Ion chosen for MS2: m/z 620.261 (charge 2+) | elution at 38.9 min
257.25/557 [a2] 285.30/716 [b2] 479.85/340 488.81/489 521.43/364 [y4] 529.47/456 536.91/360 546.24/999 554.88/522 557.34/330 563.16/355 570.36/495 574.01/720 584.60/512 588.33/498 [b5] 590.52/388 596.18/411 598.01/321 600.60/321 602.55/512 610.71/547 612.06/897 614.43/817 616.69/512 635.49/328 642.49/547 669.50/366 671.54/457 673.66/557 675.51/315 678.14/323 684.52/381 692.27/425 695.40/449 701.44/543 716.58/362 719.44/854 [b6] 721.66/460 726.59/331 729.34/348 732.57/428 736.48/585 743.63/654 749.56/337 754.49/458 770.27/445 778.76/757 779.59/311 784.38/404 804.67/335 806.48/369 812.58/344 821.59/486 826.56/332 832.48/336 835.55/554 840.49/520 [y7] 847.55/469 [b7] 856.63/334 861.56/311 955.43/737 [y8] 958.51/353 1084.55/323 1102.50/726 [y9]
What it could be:
- HFDSTMKENM, 99%
Mods: none
Chemical formula: C51H78N14O18S2
Monoisotopic mass: 1238.5060 Da
Explained intensity: 18%
Backbone bonds with an ion: 6 of 9
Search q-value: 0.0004
From protein: Acyl-coenzyme A thioesterase 9, mitochondrial isoform X1 (ACOT9, A0A6J0TFA7)
Location: 426-435
Taxon: Pogona vitticeps
Residues the ladder does not order: S4-T5, E8-M10

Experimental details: The sample was sourced from Pogona vitticeps. Tissue homogenized in RIPA buffer with protease inhibitors, trypsin digestion, nanoLC C18 60 min gradient, Orbitrap Fusion Lumos positive DDA, HCD with ion-trap MS2, label-free quantification, Mascot search. The digest was prepared with trypsin. The spectra were recorded on Orbitrap Fusion Lumos. Fragment masses are of low resolution, good to about 0.5 m/z.